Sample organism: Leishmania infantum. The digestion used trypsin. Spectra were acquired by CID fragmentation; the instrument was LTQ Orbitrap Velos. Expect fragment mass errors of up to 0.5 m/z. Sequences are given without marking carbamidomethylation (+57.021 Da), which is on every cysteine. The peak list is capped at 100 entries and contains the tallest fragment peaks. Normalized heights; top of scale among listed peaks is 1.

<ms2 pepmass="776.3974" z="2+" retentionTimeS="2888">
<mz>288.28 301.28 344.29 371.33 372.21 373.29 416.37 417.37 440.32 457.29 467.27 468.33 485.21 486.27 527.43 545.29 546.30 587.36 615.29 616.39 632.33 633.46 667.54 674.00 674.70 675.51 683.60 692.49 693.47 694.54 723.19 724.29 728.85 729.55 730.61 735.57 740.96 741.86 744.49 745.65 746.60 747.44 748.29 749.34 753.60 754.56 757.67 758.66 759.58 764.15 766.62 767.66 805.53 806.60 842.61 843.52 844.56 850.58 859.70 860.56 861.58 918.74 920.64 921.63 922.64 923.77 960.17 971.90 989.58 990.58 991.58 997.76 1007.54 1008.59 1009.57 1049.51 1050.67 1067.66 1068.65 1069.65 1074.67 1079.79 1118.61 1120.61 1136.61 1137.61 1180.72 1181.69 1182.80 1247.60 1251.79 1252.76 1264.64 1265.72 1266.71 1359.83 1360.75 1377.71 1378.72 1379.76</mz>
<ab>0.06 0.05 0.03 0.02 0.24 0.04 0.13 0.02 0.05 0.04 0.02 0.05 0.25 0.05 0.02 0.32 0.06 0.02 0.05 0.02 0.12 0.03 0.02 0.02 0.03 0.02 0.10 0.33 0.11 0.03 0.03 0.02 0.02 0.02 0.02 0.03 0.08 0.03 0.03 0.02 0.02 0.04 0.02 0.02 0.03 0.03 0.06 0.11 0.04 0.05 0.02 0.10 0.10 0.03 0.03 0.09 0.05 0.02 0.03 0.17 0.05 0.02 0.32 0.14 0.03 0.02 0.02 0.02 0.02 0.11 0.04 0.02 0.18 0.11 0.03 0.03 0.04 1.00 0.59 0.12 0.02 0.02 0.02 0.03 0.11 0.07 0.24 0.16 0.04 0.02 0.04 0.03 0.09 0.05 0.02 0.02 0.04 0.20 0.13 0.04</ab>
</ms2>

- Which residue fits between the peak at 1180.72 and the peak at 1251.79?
  A difference of 71.07 is observed; it matches alanine (A), residue mass 71.04.

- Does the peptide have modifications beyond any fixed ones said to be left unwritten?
  None to report.

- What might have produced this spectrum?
  DANAIFDLFEQLR
Estimated probability: 99%

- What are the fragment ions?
  288.28 is y2 | 301.28 is b3 | 344.29 is a4 | 372.21 is b4 | 373.29 is b4 13C | 416.37 is y3 | 417.37 is y3 13C | 457.29 is a5 | 467.27 is b5-18 | 468.33 is b5-17 | 485.21 is b5 | 486.27 is b5 13C | 527.43 is y4-18 | 545.29 is y4 | 546.30 is y4 13C | 615.29 is b6-17 | 616.39 is b6-17 13C | 632.33 is b6 | 633.46 is b6 13C | 683.60 is y11(2+) | 692.49 is y5 | 693.47 is y5 13C | 747.44 is b7 | 748.29 is b7 13C | 767.66 is precursor-18(2+) | 805.53 is y6 | 806.60 is y6 13C | 843.52 is b8-17 | 844.56 is b8-17 13C | 860.56 is b8 | 861.58 is b8 13C | 920.64 is y7 | 921.63 is y7 13C | 989.58 is b9-18 | 990.58 is b9-17 | 991.58 is b9-17 13C | 1007.54 is b9 | 1008.59 is b9 13C | 1050.67 is y8-17 | 1067.66 is y8 | 1068.65 is y8 13C | 1118.61 is b10-18 | 1136.61 is b10 | 1137.61 is b10 13C | 1180.72 is y9 | 1181.69 is y9 13C | 1247.60 is b11-17 | 1251.79 is y10 | 1252.76 is y10 13C | 1264.64 is b11 | 1265.72 is b11 13C | 1359.83 is b12-18 | 1360.75 is b12-17 | 1377.71 is b12 | 1378.72 is b12 13C